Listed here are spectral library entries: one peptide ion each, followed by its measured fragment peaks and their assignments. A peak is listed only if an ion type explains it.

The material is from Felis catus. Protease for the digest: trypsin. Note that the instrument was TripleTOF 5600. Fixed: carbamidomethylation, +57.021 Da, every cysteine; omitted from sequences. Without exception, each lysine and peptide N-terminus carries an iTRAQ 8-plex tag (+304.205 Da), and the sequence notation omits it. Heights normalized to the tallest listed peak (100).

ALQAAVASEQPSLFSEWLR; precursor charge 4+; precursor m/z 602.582
158.094	25	y1-NH3
175.116	87	y1
376.247	100	b1
461.343	23	a2
489.342	66	b2
617.393	25	b3
690.367	47	y5
759.467	58	b5
837.426	76	y6
950.521	30	y7
1134.576	50	y9
Confidence: very high

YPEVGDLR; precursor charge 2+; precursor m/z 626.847
136.075	6	Imm-Y
158.091	6	y1-NH3
175.117	28	y1
271.172	6	y2-NH3
272.122	5	internal VGD
288.203	100	y2
305.214	11	cleaved tag
440.276	20	a1
460.249	6	y4
468.276	57	b1
498.220	9	internal PEVGD
559.324	19	y5
611.307	5	internal PEVGDL
688.365	7	y6
694.361	4	b3
767.414	4	y7-H2O
768.391	4	y7-NH3
785.425	70	y7
965.483	11	b6
Confidence: very high

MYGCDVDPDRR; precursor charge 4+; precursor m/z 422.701
104.052	7	Imm-M
112.087	9	Imm-R-NH3
136.077	100	Imm-Y
175.120	41	y1
314.191	12	y2-NH3
321.152	3	y5-NH3^2
331.218	15	y2
333.087	13	internal GCD
369.190	9	internal PDR
375.134	4	internal CDV
379.201	8	y6^2
408.254	13	a1
432.151	3	internal GCDV
436.251	43	b1
496.145	3	internal YGCD
525.284	6	y4-H2O
526.269	12	y4-NH3
543.302	42	y4
641.307	4	y5-NH3
656.333	3	b3
740.370	4	y6-NH3
872.430	6	y7
1089.461	10	y9
Confidence: very high